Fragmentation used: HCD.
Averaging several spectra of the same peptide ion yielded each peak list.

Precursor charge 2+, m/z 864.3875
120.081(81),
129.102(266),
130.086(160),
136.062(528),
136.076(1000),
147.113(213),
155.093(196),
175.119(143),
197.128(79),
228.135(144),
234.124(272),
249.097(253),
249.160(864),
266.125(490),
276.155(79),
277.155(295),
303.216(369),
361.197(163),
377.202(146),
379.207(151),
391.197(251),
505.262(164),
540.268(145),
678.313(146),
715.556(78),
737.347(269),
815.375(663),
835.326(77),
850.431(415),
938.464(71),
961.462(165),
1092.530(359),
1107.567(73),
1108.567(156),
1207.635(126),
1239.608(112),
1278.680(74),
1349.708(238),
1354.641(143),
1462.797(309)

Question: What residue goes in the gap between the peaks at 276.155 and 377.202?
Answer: Delta = 101.047; match: threonine (T) (residue mass 101.048).

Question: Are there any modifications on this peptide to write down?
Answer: Yes (phosphorylation on S8).

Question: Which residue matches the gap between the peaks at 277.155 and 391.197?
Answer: The match is asparagine (N): gap 114.042, residue mass 114.043.

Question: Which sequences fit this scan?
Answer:
#1 YLNFNQLS[Phospho]QYTEK (99%)

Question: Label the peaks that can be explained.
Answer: {"120.081": "imm. F", "129.102": "y1-H2O+", "130.086": "y1-NH3+", "136.076": "imm. Y", "147.113": "y1+", "228.135": "int(LN)", "249.160": "a2+", "276.155": "y2+", "277.155": "b2+", "377.202": "y3+", "391.197": "b3+", "540.268": "y4+", "737.347": "y6-H3PO4+", "835.326": "y6+", "850.431": "y7-H3PO4+", "1092.530": "y9-H3PO4+", "1239.608": "y10-H3PO4+", "1354.641": "b11-H3PO4+"}

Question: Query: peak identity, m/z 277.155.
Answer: The ion observed at m/z 277.155 is b2+. It represents the first 2 residues (YL), charge 1+.